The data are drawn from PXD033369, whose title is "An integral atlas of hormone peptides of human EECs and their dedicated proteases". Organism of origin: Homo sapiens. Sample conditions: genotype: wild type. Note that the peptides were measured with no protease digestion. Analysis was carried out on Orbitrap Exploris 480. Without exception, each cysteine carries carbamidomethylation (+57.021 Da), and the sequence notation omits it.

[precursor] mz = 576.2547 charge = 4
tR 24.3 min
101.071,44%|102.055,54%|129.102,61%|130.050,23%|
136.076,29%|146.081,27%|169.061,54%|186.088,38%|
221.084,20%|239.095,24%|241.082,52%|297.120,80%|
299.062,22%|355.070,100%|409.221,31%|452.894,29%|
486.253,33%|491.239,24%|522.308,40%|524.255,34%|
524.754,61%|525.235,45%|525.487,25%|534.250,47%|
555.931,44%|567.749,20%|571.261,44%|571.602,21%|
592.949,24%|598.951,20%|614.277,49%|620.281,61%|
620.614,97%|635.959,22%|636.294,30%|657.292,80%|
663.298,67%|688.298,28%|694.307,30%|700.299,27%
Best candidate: EGQEEEEDNRDSSM[Oxidation]KLSFR - 90%
Molecular formula: C91H144N28O40S
Theoretical neutral mass: 2300.9815 Da
Share of listed intensity explained: 40%
Cleavages seen: 8 of 18
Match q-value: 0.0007
Species: Homo sapiens
Measured neutral mass: 2300.990 Da
Peak annotations:
101.071,44% "Q immonium"|102.055,54% "a1"|129.102,61% "none"|130.050,23% "none"|
136.076,29% "none"|146.081,27% "none"|169.061,54% "b2-H2O"|186.088,38% "none"|
221.084,20% "none"|239.095,24% "none"|241.082,52% "none"|297.120,80% "b3-H2O"|
299.062,22% "none"|355.070,100% "none"|409.221,31% "y3"|452.894,29% "y11^3"|
486.253,33% "y8^2"|491.239,24% "y12^3"|522.308,40% "y4"|524.255,34% "none"|
524.754,61% "none"|525.235,45% "none"|525.487,25% "none"|534.250,47% "y13^3"|
555.931,44% "none"|567.749,20% "none"|571.261,44% "none"|571.602,21% "none"|
592.949,24% "none"|598.951,20% "none"|614.277,49% "none"|620.281,61% "y15^3"|
620.614,97% "y15^3 M+1"|635.959,22% "none"|636.294,30% "none"|657.292,80% "none"|
663.298,67% "y16^3"|688.298,28% "none"|694.307,30% "none"|700.299,27% "none"